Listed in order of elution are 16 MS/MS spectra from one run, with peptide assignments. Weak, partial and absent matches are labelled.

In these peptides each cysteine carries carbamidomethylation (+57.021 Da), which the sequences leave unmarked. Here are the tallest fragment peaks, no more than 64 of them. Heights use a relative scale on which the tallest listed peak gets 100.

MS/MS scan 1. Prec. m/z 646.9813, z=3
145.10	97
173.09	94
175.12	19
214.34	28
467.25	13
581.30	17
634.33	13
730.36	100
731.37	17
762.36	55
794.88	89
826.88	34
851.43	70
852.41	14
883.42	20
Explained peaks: a2 = 145.10, b2 = 173.09, y1 = 175.12, y7²⁺ = 467.25, y9²⁺ = 581.30, y12-CH4SO²⁺ = 730.36, y12²⁺ = 762.36, y13-CH4SO²⁺ = 794.88, y13²⁺ = 826.88, y14²⁺ = 883.42
Putative peptide: TALESQM[Oxidation]EVHREQHAR picked at isotope +1
Chance of being right: 0.90
Molecular formula: C78H128N28O28S; Calculated monoisotopic mass: 1936.9174 Da; From protein: Kinesin-like protein (DPMN_149554, A0A9D4FG70)

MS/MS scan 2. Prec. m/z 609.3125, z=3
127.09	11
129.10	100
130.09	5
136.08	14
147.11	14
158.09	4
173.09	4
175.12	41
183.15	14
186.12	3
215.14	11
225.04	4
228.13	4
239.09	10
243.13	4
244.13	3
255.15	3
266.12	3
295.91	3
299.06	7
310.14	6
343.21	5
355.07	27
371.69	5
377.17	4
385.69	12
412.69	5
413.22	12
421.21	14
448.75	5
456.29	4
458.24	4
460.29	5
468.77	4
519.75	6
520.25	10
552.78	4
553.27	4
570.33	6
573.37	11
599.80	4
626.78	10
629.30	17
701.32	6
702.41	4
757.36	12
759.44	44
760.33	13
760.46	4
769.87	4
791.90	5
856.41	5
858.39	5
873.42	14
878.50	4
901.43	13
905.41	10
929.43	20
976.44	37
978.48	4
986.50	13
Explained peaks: y1-NH3 = 158.09, y1 = 175.12, a2 = 215.14, b2 = 243.13, internal-AHG = 266.12, y8²⁺ = 448.75, y4 = 460.29, y5 = 573.37, b11²⁺ = 626.78, y6 = 702.41, b6 = 757.36, y7 = 759.44, y14²⁺ = 791.90, y15²⁺ = 856.41, b7 = 858.39, y8-H2O = 878.50, a8 = 901.43, b8 = 929.43
Putative peptide: LENERDTAHGELITAR picked at isotope +1
Chance of being right: 0.99
Molecular formula: C75H125N25O28; Calculated monoisotopic mass: 1823.9126 Da; From protein: CAP-Gly domain-containing protein (DPMN_007146, A0A9D4MVN1)

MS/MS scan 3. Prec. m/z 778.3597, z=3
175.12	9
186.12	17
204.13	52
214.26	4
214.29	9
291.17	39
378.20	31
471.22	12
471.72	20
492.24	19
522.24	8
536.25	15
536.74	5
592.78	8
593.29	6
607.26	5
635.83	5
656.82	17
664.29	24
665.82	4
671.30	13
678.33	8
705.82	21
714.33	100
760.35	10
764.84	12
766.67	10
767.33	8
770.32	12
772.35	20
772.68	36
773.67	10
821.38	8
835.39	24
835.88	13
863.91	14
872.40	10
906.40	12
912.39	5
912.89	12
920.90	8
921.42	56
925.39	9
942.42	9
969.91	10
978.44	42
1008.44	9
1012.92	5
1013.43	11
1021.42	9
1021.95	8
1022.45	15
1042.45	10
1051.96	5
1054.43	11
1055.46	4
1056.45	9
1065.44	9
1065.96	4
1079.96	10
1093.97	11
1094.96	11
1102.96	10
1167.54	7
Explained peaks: y2-H2O = 186.12, y2 = 204.13, y3 = 291.17, y4 = 378.20, b4 = 471.22, b8²⁺ = 471.72, y5 = 492.24, b9²⁺ = 536.25, b10²⁺ = 592.78, y6 = 607.26, b11²⁺ = 656.82, y7 = 664.29, b6 = 671.30, b12-NH3²⁺ = 705.82, b12²⁺ = 714.33, y8-NH3 = 760.35, prec-H2O³⁺ = 772.35, prec-NH3³⁺ = 772.68, b14²⁺ = 835.39, b15²⁺ = 863.91, b16-NH3²⁺ = 912.89, b16²⁺ = 921.42, b8-NH3 = 925.39, b8 = 942.42, b17-NH3²⁺ = 969.91, b17²⁺ = 978.44, b18-NH3²⁺ = 1013.43, y10 = 1021.42, b18²⁺ = 1021.95, b18²⁺ 13C = 1022.45, b19-H2O²⁺ = 1056.45, y20-H2O²⁺ = 1079.96, b20²⁺ = 1093.97, b10-NH3 = 1167.54
Putative peptide: RNAEAERDELQDEIGN[Deamidated]NSSGK
Chance of being right: 0.95
Molecular formula: C91H149N31O41; Calculated monoisotopic mass: 2332.0527 Da; Mass error: +1.9 ppm; From protein: Myosin motor domain-containing protein (DPMN_026642, A0A9D4RDQ0)

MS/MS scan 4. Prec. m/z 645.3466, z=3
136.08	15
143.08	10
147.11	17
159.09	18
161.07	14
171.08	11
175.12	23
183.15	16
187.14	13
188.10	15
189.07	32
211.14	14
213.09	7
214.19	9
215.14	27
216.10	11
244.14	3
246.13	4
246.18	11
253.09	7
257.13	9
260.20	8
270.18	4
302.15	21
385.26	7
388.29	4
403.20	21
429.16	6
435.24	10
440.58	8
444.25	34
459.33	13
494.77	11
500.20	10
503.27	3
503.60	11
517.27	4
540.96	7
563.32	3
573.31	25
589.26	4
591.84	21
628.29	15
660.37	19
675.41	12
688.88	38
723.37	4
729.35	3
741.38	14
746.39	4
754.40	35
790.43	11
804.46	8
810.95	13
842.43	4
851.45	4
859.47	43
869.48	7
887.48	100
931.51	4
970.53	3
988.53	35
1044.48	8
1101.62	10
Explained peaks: y1 = 175.12, a2 = 188.10, b2 = 216.10, internal-LMG = 302.15, y3 = 385.26, y16³⁺ = 540.96, y11²⁺ = 563.32, y17³⁺ = 573.31, y12²⁺ = 591.84, y13²⁺ = 660.37, y14²⁺ = 688.88, y15²⁺ = 754.40, y16²⁺ = 810.95, y17²⁺ = 859.47
Putative peptide: NTPLMGHGGLSAGAQRPLR picked at isotope +1
Chance of being right: 0.99
Molecular formula: C81H137N29O24S; Calculated monoisotopic mass: 1932.0112 Da

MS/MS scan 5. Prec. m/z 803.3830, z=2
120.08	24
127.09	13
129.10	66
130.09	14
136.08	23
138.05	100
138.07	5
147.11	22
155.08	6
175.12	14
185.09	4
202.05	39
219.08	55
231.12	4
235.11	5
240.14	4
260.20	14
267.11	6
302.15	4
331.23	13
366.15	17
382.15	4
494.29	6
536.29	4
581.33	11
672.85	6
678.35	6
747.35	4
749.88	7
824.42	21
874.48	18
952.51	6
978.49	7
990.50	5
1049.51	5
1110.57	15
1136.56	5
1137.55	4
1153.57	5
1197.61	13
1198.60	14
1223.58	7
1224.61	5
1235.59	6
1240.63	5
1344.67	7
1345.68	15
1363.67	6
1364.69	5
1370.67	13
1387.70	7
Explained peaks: Imm-F = 120.08, y1-H2O = 129.10, y1-NH3 = 130.09, Imm-Y = 136.08, y1 = 147.11, b2-CH4SO = 155.08, b2 = 219.08, y2 = 260.20, b3-CH4SO = 302.15, y3 = 331.23, b3 = 366.15, internal-M[Oxidation]FS = 382.15, y4 = 494.29, y5 = 581.33, y7 = 824.42, y8-NH3 = 978.49, y9-NH3 = 1049.51, y10-NH3 = 1136.56, y10 = 1153.57, y11-NH3 = 1223.58, y11 = 1240.63, y12-NH3 = 1370.67, y12 = 1387.70
Putative peptide: AM[Oxidation]FSSAK[Carbamyl]NESYALK
Chance of being right: 0.70

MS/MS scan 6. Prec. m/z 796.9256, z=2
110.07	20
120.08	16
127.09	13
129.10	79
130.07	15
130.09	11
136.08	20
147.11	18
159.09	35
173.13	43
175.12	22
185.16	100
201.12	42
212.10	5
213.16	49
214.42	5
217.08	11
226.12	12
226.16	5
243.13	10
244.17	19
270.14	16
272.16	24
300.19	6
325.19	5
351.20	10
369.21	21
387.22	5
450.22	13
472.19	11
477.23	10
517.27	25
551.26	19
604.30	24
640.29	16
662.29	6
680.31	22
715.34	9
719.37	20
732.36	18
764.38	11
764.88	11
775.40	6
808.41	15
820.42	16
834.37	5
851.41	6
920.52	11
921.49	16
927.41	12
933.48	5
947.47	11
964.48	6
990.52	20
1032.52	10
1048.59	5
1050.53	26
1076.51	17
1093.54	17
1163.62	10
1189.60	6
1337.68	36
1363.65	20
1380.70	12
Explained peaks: y1-H2O = 129.10, y1-NH3 = 130.09, y1 = 147.11, a2 = 185.16, b2 = 213.16, b3 = 300.19, b4-H2O = 369.21, b4 = 387.22, y4 = 450.22, y5 = 551.26, y6-H2O = 662.29, y6 = 680.31, y7 = 851.41, y8-NH3 = 947.47, y9-NH3 = 1076.51, y9 = 1093.54, y10-NH3 = 1189.60, y12-NH3 = 1363.65
Putative peptide: VISSIELK[Carbamyl]ETSSEK
Chance of being right: 0.85
Molecular formula: C67H117N17O27; Calculated monoisotopic mass: 1591.8305 Da; Mass error: +3.9 ppm; From protein: 14-3-3 domain-containing protein (DPMN_086258, A0A9D3YH81)

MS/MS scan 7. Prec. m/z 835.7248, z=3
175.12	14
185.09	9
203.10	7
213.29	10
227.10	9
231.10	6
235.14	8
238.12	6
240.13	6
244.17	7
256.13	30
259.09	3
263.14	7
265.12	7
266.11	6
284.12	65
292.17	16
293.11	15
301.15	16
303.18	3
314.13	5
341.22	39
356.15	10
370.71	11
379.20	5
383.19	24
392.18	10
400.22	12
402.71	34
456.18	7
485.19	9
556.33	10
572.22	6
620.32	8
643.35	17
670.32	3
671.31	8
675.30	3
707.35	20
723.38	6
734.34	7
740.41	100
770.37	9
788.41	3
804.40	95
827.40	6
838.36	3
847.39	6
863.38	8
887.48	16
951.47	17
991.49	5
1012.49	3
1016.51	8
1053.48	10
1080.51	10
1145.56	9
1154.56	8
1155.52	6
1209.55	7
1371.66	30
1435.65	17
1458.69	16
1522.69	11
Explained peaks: y1 = 175.12, internal-SP = 185.09, internal-PE = 227.10, internal-EE-CO = 231.10, internal-VY-CO = 235.14, internal-EE = 259.09, internal-VY = 263.14, internal-YE-CO = 265.12, b2-NH3 = 284.12, internal-YK = 292.17, internal-YE = 293.11, b2 = 301.15, y2 = 303.18, internal-SPE = 314.13, internal-PEE = 356.15, y7-CH4SO²⁺ = 370.71, internal-YKS = 379.20, b3-NH3 = 383.19, internal-EVY = 392.18, b3 = 400.22, y7²⁺ = 402.71, internal-YEY = 456.18, internal-PEEE = 485.19, y5 = 620.32, y6-CH4SO = 643.35, b5-NH3 = 675.30, y6 = 707.35, y7-CH4SO = 740.41, y7 = 804.40, b6-NH3 = 838.36, y8-CH4SO = 887.48, y8 = 951.47, y9-CH4SO = 1016.51, y17²⁺ = 1053.48, y9 = 1080.51, y10-CH4SO = 1145.56, y10 = 1209.55, y12-CH4SO = 1371.66, y12 = 1435.65, y13-CH4SO = 1458.69, y13 = 1522.69
Putative peptide: K[Carbamyl]EVYEYKSPEEEFPSGM[Oxidation]LQR
Chance of being right: 0.80
Next best: [Carbamyl]-KEVYEYKSPEEEFPSGM[Oxidation]LQR - 0.05
The fragments leave the site open.
From protein: Rho GDP-dissociation inhibitor (DPMN_025019, A0A9D4LPZ7)

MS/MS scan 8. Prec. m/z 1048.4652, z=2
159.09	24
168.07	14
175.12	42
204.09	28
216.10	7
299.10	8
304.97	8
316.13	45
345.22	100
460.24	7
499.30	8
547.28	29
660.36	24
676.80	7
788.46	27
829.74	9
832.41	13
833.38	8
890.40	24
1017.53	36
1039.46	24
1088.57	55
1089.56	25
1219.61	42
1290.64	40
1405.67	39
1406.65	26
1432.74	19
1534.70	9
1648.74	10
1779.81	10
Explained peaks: Imm-W = 159.09, y1 = 175.12, b2 = 316.13, y3 = 345.22, y4 = 460.24, y5 = 547.28, y6 = 660.36, y7 = 788.46, y16²⁺ = 890.40, y9 = 1017.53, prec-NH3²⁺ = 1039.46, y10 = 1088.57, y11 = 1219.61, y12 = 1290.64, y13 = 1405.67, y14 = 1534.70, y15 = 1648.74, y16 = 1779.81
Putative peptide: WEMNEDAMANDKLSDGIR picked at isotope +1
Chance of being right: 0.99
Molecular formula: C86H135N25O32S2; Calculated monoisotopic mass: 2093.9146 Da; From protein: Transaldolase (DPMN_053772, A0A9D4HP54)

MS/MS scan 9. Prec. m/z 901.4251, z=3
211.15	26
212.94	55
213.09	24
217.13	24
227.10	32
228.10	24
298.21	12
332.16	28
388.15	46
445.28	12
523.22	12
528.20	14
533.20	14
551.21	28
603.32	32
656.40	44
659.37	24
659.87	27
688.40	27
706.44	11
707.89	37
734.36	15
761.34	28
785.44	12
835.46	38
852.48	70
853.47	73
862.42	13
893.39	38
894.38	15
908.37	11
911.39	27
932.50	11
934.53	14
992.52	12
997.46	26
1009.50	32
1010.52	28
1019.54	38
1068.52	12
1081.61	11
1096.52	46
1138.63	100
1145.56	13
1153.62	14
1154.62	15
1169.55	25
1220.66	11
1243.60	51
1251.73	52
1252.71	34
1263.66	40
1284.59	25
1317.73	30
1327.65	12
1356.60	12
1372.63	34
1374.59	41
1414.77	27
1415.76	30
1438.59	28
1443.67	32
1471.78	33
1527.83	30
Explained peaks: y6 = 656.40, y7 = 785.44, b7-H2O = 893.39, b7-NH3 = 894.38, b7 = 911.39, y8 = 932.50, y9 = 1019.54, y11 = 1263.66, b12-CH4SO = 1374.59, b12 = 1438.59
Putative peptide: EYVM[Oxidation]RSEPEEGDPFSFEGPEIIK picked at isotope +1
Chance of being right: 0.90
Molecular formula: C120H177N27O42S; Calculated monoisotopic mass: 2700.2265 Da; From protein: Nucleosome assembly protein 1-like 1 (DPMN_000797, A0A9D4RQ98)

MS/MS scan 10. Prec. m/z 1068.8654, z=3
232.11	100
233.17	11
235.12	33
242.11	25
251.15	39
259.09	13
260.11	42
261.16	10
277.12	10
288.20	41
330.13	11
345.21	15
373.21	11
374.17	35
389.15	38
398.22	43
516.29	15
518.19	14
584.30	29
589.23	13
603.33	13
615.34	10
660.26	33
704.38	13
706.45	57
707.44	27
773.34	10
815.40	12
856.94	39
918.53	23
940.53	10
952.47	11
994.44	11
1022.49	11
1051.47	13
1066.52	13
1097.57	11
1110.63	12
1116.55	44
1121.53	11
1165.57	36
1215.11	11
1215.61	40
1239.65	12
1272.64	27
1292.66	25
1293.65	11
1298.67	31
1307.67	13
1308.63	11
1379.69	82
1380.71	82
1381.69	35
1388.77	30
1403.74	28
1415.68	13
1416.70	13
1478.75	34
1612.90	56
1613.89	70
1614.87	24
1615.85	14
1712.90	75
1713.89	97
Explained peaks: a2 = 232.11, b2 = 260.11, internal-EEA = 330.13, b3 = 389.15, y4 = 516.29, b4 = 518.19, b5 = 589.23, y5 = 603.33, b6 = 660.26, y6 = 704.38, b7 = 773.34, y15²⁺ = 856.94, y8 = 918.53, y21²⁺ = 1165.57, y22²⁺ = 1215.11, y22²⁺ 13C = 1215.61, y11 = 1292.66, y24-NH3²⁺ = 1298.67, y12 = 1379.69, y13 = 1478.75, y14 = 1615.85, y15 = 1712.90
Putative peptide: CVEEAAIVVTNSSEPHVSCTITLTSPIMR picked at isotope +3
Chance of being right: 0.90
Next best: CVEEAAIVVTN[Deamidated]SSEPHVSCTITLTSPIMR picked at isotope +2 - 0.05
A deamidated peptide is hard to tell from a heavier isotope of the unmodified one.
Molecular formula: C134H225N37O47S3; Calculated monoisotopic mass: 3200.5516 Da; From protein: DZF domain-containing protein (DPMN_110979, A0A9D4QNK2)

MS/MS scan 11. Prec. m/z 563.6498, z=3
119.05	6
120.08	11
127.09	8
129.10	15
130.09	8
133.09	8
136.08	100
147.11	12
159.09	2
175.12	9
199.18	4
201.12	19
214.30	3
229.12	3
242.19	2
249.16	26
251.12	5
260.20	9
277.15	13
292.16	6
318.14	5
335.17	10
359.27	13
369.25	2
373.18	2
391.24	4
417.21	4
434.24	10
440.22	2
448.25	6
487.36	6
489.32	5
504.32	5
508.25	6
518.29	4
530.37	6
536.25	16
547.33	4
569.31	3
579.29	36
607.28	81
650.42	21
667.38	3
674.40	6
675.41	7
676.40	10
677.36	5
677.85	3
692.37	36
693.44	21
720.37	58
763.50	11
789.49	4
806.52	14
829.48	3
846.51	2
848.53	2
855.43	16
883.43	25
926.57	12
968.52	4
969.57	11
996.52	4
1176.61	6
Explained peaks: y1-H2O = 129.10, y1-NH3 = 130.09, Imm-Y = 136.08, y1 = 147.11, y2-H2O = 242.19, internal-IY-CO = 249.16, y2 = 260.20, internal-IY = 277.15, internal-YK[Carbamyl] = 335.17, y3 = 359.27, b3 = 373.18, internal-YK[Carbamyl]V = 434.24, internal-YIY = 440.22, internal-IYK[Carbamyl] = 448.25, a4 = 508.25, y4 = 530.37, b4 = 536.25, a5 = 579.29, b5 = 607.28, y5-NH3 = 676.40, a6 = 692.37, y5 = 693.44, b6 = 720.37, y6-NH3 = 789.49, y6 = 806.52, a7 = 855.43, b7 = 883.43, a8 = 968.52, y7 = 969.57, b8 = 996.52
Putative peptide: RESYAIYIYK[Carbamyl]VLK
Chance of being right: 0.90
Molecular formula: C80H125N19O21; Calculated monoisotopic mass: 1687.9297 Da; Mass error: -1.3 ppm

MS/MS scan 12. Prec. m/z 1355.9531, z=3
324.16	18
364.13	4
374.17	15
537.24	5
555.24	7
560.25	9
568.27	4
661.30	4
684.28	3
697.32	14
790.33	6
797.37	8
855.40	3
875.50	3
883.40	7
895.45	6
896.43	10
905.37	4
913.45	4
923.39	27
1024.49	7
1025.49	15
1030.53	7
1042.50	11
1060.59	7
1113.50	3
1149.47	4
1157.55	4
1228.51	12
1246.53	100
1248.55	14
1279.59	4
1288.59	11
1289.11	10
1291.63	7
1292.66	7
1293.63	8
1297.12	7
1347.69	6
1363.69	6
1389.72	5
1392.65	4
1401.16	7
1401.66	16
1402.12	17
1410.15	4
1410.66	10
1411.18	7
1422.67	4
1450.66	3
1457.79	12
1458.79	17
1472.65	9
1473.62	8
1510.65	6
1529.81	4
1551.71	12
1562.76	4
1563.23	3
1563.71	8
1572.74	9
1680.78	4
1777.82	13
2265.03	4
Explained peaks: internal-PEP = 324.16, y3 = 364.13, internal-EPF = 374.17, b5-NH3 = 555.24, internal-PFEW = 560.25, internal-PPEPF = 568.27, internal-PFEWT = 661.30, b6-NH3 = 684.28, internal-PPEPFE = 697.32, b7-NH3 = 797.37, b8-H2O = 895.45, b8-NH3 = 896.43, y7-H2O = 905.37, b8 = 913.45, y7 = 923.39, b9-H2O = 1024.49, b9-NH3 = 1025.49, b20-NH3²⁺ = 1030.53, b9 = 1042.50, y9 = 1149.47, y10-H2O = 1228.51, y10 = 1246.53, b24-NH3²⁺ = 1288.59, b24²⁺ = 1297.12, b13-NH3 = 1363.69, b26-H2O²⁺ = 1401.16, b26-NH3²⁺ = 1401.66, b26²⁺ = 1410.15, b26²⁺ 13C = 1410.66, y12 = 1472.65, b29-NH3²⁺ = 1563.23
Putative peptide: QGEKEEIVEPVAAGGPKIEDEEEEPEPPEPFEWTED picked at isotope +1
Chance of being right: 0.60

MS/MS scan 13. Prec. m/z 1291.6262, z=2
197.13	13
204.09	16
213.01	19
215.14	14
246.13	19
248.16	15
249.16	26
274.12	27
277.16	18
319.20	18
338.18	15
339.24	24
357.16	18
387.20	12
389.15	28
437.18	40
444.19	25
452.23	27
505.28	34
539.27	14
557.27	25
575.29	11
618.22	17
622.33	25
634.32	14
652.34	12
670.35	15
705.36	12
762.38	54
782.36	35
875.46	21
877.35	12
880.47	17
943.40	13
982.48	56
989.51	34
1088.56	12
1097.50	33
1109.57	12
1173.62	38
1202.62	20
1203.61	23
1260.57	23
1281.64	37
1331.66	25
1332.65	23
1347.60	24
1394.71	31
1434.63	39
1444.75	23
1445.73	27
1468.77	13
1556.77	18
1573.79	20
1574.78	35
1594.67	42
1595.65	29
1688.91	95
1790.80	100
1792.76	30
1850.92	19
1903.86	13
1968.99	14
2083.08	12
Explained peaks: y2 = 248.16, a2 = 249.16, b2 = 277.16, y3 = 319.20, internal-CLD = 389.15, b3 = 437.18, internal-GAEW = 444.19, y4 = 505.28, y5 = 634.32, y6 = 705.36, y7 = 762.38, y8 = 875.46, b7-NH3 = 877.35, y9 = 989.51, y10 = 1088.56, y11 = 1202.62, y12 = 1331.66, y13 = 1444.75, y14-NH3 = 1556.77, y14 = 1573.79, y14 13C = 1574.78
Putative peptide: YICLDNDIELENVNIGAEWATK picked at isotope +2
Chance of being right: 0.95
Molecular formula: C113H174N28O39S; Calculated monoisotopic mass: 2579.2214 Da

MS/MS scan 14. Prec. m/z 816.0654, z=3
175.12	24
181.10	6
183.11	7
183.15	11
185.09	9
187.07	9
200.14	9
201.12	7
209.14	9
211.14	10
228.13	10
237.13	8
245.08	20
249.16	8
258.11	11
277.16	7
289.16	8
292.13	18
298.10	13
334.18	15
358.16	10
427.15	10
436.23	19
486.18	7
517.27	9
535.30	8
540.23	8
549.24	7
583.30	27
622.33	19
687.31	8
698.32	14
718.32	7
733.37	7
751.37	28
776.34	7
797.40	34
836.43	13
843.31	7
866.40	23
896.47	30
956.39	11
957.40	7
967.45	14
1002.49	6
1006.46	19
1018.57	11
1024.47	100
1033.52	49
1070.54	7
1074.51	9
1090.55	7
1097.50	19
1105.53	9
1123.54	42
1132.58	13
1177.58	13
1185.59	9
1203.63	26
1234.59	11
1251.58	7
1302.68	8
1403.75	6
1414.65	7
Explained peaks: y1 = 175.12, a2 = 183.15, b2 = 211.14, y2 = 289.16, y3 = 436.23, internal-PSGED = 486.18, y8²⁺ = 517.27, y4 = 583.30, y5 = 698.32, y6 = 797.40, y7 = 896.47, b9 = 956.39, y8 = 1033.52, y9 = 1132.58, y10 = 1203.63, y11 = 1302.68
Putative peptide: LPSGEDQNDWVAVHVVDFFNR picked at isotope +2
Chance of being right: 0.98
Molecular formula: C110H158N30O34; Calculated monoisotopic mass: 2443.1557 Da; From protein: MOB kinase activator 3B (DPMN_001549, A0A9D4MJI6)

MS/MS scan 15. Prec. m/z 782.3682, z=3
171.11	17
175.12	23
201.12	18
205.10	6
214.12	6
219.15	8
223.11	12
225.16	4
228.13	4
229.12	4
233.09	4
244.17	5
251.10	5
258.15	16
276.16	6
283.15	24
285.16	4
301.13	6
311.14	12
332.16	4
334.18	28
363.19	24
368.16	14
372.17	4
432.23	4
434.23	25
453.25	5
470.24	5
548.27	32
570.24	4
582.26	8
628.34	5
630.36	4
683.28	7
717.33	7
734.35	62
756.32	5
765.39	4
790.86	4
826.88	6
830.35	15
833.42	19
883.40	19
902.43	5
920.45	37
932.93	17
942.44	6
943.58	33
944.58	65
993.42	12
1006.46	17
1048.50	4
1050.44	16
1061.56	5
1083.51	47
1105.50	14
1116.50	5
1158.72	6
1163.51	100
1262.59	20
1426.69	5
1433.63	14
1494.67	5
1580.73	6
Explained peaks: b2 = 171.11, internal-VN = 214.12, internal-YS-CO = 223.11, internal-YS-H2O = 233.09, internal-YS = 251.10, y2-H2O = 258.15, y2 = 276.16, internal-YF-CO = 283.15, internal-VNA = 285.16, internal-WN = 301.13, internal-YF = 311.14, b3 = 334.18, y3 = 363.19, internal-GYF = 368.16, internal-WNA = 372.17, internal-FVNA = 432.23, y4 = 434.23, y5 = 548.27, y12²⁺ = 717.33, y6 = 734.35, b7 = 765.39, y13²⁺ = 790.86, y7 = 833.42, y15²⁺ = 883.40, y8-H2O = 902.43, y8 = 920.45, y16²⁺ = 932.93, y17²⁺ = 1006.46, y9 = 1083.51, y19²⁺ = 1116.50, b10 = 1163.51, b11 = 1262.59, y12 = 1433.63, b13-H2O = 1494.67, y13 = 1580.73
Putative peptide: LGYFVNAFNDVYSVWNASEK with a sodium ion in place of a proton (+21.982 Da) (unlocalised)
Chance of being right: 0.90
From protein: Transcobalamin-like C-terminal domain-containing protein (DPMN_089122, A0A9D4KVD0)

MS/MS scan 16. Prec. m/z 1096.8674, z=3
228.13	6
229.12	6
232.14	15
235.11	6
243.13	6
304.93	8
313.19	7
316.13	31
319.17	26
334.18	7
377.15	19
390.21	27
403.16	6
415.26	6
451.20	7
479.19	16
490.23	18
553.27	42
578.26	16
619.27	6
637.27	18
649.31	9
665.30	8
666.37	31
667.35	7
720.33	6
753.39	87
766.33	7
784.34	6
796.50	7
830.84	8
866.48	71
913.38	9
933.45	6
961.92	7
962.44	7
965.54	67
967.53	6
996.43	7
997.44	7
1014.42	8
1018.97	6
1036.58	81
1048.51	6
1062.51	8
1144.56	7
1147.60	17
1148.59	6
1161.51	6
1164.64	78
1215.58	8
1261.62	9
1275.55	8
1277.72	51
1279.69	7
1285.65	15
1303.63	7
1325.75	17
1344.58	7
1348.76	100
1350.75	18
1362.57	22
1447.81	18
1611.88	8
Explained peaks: y2 = 232.14, y3 = 319.17, y4 = 390.21, y5 = 553.27, y6 = 666.37, y7 = 753.39, y8 = 866.48, y9 = 965.54
Putative peptide: SMEIMFETFRTPASYISMTPVLSLYASGR picked at isotope +3
Chance of being right: 0.90
Molecular formula: C147H229N35O44S3; Calculated monoisotopic mass: 3284.5920 Da

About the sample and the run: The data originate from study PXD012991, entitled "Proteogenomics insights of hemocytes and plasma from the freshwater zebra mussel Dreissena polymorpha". The sample analysed here came from Dreissena polymorpha. Proteins run briefly into SDS-PAGE, excised as a single band, trypsin digested; peptides analysed by LC-MS/MS on a Q Exactive HF. Digestion of the proteins employed trypsin.